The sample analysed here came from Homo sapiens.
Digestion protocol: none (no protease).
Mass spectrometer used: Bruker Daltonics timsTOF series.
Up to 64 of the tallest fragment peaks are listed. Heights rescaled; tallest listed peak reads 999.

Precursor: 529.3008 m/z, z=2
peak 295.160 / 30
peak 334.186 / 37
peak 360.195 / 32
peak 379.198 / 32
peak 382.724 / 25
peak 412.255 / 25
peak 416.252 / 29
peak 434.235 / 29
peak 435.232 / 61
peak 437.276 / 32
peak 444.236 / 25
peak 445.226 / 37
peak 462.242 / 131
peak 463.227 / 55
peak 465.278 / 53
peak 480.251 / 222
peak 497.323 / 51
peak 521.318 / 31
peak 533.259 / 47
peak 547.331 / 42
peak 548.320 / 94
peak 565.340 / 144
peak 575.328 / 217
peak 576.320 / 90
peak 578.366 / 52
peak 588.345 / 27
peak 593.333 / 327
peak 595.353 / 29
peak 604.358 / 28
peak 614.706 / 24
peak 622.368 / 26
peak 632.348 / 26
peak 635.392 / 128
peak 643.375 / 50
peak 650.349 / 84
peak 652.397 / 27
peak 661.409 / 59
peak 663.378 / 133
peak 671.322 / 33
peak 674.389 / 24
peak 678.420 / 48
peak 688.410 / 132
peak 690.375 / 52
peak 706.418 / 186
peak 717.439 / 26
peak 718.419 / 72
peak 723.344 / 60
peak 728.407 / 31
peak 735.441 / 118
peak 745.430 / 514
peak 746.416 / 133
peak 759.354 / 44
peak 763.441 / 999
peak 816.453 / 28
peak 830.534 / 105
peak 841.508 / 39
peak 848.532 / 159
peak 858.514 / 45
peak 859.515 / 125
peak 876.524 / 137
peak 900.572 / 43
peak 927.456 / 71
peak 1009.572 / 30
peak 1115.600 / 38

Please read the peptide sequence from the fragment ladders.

Precursor (2+) at m/z 529.3008: neutral mass 1056.587 Da.

b ions read from the N-terminal end; the starting point is a proton (1.007):
b(n) 379.198: +378.191 = a gap, left open
b(n) 480.251: +101.053 = T
b(n) 593.333: +113.082 = L/I
b(n) 706.418: +113.085 = L/I
b(n) 763.441: +57.023 = G
b(n) 876.524: +113.083 = L/I
The whole peptide (MH+ - H2O) lies 163.06 above the last b ion, matching Y

These singly charged ions give only part of the sequence: [378.191 Da]TLLGLY. Mass does not tell L from I, so L stands for either.

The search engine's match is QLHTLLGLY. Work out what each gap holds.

Gap 378.191 -> QLH (378.202)
The whole peptide comes to 1056.597 Da, against 1056.587 measured.

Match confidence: confident
Interpreted peaks:
* 295.160 = y2
* 379.198 = b3
* 462.242 = b4-H2O
* 463.227 = b4-NH3
* 465.278 = internal LHTL
* 480.251 = b4
* 565.340 = a5
* 575.328 = b5-H2O
* 576.320 = b5-NH3
* 593.333 = b5
* 678.420 = a6
* 688.410 = b6-H2O
* 706.418 = b6
* 735.441 = a7
* 745.430 = b7-H2O
* 746.416 = b7-NH3
* 763.441 = b7
* 816.453 = y7
* 848.532 = a8
* 858.514 = b8-H2O
* 876.524 = b8